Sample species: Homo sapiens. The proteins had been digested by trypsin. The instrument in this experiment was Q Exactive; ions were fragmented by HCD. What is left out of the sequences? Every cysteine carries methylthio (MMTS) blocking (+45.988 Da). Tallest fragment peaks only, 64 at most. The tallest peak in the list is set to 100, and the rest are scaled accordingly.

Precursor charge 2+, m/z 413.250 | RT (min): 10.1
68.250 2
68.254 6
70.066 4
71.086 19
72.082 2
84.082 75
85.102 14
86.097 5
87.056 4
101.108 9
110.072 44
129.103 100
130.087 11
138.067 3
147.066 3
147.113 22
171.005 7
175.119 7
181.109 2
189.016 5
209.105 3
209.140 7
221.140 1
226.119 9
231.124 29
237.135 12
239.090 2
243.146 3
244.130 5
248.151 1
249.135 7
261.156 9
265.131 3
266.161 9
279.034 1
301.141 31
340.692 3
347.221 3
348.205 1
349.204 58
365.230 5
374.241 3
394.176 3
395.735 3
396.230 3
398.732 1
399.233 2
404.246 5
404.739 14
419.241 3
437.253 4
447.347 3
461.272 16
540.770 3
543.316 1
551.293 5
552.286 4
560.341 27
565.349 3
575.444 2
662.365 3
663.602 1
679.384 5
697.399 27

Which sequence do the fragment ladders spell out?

Precursor neutral mass is 824.485 Da (m/z 413.250, charge state 2+).

We read the y series from the C-terminus, starting from water plus a proton (19.018):
y1 147.113: +128.095 = K
y2 261.156: +114.043 = N
y3 374.241: +113.085 = L/I
y4 461.272: +87.031 = S
y5 560.341: +99.069 = V
y6 697.399: +137.058 = H
MH+ minus the last y ion: 128.09 = K

Start at 1.007 (a proton) and follow the b series from the N-terminus:
b2 266.161: +265.154 = a gap that could be H + K
b3 365.230: +99.069 = V
b5 565.349: +200.119 = a gap that could be L/I + S, or T + V
b6 679.384: +114.035 = N
Difference between MH+ less water and the last b ion: 128.10 = K

The assignment is KHVSLNK, and calculation gives its mass as 824.487 Da. Note that the steps do not separate L from I.

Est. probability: 99%
Peak identities: y1 at 147.113, y2 at 261.156, y3 at 374.241, y4 at 461.272, y5 at 560.341, y6 at 697.399, y6++ at 349.204, b2 at 266.161, b3 at 365.230, b5 at 565.349, b6 at 679.384, y1-H2O at 129.103, y1-NH3 at 130.087, y2-H2O at 243.146, y2-NH3 at 244.130, y5-NH3 at 543.316, y6-NH3++ at 340.692, b2-H2O at 248.151, b2-NH3 at 249.135, b3-H2O at 347.221, b3-NH3 at 348.205, b6-NH3 at 662.365, a1 at 101.108, precursor-H2O++ at 404.246, precursor-NH3++ at 404.739, int(HV-CO) at 209.140, int(HV) at 237.135, int(HVSL) at 437.253, imm(V) at 72.082, imm(K-NH3) at 84.082, imm(L/I) at 86.097, imm(N) at 87.056, imm(H) at 110.072